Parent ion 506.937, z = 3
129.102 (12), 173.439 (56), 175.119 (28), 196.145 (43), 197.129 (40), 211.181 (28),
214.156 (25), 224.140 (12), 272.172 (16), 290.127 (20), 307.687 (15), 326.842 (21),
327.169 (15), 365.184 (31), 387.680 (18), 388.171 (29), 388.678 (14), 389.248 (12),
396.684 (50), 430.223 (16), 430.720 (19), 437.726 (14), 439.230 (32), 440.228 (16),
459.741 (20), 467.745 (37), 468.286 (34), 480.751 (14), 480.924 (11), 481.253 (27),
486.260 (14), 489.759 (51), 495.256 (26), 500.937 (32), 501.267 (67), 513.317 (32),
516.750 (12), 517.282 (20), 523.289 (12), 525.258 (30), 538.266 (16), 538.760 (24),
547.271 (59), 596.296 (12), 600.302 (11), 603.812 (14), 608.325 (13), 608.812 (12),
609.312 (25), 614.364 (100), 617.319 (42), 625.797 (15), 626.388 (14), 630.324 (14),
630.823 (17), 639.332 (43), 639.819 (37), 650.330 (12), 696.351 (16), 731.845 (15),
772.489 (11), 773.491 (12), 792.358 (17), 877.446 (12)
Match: unassigned
Observed mass: 1517.789 Da

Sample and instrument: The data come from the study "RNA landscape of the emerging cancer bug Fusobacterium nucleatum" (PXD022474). In terms of species, the sample is from Fusobacterium nucleatum subsp. nucleatum ATCC 23726. Conditions of this sample: strain: ATCC 23726. The peptides come from proteins digested with trypsin. The spectra come from Orbitrap Fusion, and fragmentation was by HCD.